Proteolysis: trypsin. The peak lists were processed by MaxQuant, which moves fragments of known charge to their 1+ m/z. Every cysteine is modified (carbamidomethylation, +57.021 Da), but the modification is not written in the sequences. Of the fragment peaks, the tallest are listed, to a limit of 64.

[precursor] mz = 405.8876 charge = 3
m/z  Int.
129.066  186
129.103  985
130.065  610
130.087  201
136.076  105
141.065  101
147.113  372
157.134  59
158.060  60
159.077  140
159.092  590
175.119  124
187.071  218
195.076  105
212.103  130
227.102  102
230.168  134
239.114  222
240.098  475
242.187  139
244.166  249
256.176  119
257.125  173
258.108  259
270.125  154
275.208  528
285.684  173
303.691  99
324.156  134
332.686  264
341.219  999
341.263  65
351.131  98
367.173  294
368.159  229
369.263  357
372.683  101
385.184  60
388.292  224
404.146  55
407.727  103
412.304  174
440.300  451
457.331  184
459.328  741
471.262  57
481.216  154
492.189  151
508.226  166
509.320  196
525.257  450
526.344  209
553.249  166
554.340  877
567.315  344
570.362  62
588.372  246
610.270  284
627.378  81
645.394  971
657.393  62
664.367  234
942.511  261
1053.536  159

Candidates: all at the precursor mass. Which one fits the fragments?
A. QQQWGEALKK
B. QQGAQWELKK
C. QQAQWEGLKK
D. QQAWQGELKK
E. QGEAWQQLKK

The answer is QQQWGEALKK, option A.

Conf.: 99%
Annotated peaks:
147.113  y1+
275.208  y2+
388.292  y3+
459.328  y4+
230.168  y4++
588.372  y5+
645.394  y6+
257.125  b2+
385.184  b3+
129.103  y1-H2O+
130.087  y1-NH3+
570.362  y5-H2O+
285.684  y5-H2O++
627.378  y6-H2O+
407.727  y7-NH3++
942.511  y8-NH3+
471.262  y8-H2O++
239.114  b2-H2O+
240.098  b2-NH3+
367.173  b3-H2O+
368.159  b3-NH3+
553.249  b4-H2O+
610.270  b5-H2O+
159.077  int(GE-CO)
187.071  int(GE)
242.187  int(LK)
258.108  int(GEA)
159.092  W immonium